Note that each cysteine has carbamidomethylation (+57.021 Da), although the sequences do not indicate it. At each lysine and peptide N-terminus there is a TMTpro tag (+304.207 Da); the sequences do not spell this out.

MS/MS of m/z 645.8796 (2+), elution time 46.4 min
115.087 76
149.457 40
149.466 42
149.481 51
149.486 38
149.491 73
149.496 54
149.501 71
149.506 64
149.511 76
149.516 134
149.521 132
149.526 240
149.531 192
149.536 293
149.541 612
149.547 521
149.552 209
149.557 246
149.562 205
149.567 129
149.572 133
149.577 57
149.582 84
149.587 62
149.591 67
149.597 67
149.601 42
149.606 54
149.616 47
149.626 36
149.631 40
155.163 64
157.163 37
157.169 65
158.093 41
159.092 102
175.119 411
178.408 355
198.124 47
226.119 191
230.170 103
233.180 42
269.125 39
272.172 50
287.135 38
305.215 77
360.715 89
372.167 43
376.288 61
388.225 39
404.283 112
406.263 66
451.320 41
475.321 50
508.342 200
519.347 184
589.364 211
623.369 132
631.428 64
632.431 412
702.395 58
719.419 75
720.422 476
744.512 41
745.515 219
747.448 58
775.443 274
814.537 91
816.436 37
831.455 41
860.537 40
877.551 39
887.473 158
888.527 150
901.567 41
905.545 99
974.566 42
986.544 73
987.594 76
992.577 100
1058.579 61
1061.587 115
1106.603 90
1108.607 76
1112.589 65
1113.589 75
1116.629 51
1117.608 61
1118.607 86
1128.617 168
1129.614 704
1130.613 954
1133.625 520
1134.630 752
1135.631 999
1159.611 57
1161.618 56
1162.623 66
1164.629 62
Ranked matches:
#1 VANWLVER (highly likely)
Theoretical neutral mass: 1289.7417 Da | Bonds covered: 7 of 7 | Source protein: Protein arginine N-methyltransferase 9 (PRMT9, Q6P2P2) | Taxon: Homo sapiens | Residues the ladder does not order: none
Peak labels: y1-NH3 158.093 | imm W 159.092 | y1 175.119 | y2-NH3 287.135 | cleaved tag 305.215 | a1 376.288 | b1 404.283 | b2 475.321 | b3 589.364 | y5 702.395 | a4 747.448 | b4 775.443 | y6 816.436 | a5 860.537 | y7 887.473 | b5 888.527 | b6 987.594 | b7 1116.629

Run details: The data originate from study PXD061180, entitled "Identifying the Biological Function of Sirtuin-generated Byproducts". The specimen is from Homo sapiens. The sample: strain: HCT116; material: cell lysate; extract: soluble fraction after 48-58 °C heat gradient; multiplexed treatments: water control, O-acetyl-ADP-ribose, ADP-ribose, nicotinamide, NAD, AMP (1 mM each). The sample was digested using trypsin. Acquired on Orbitrap Fusion Lumos with HCD.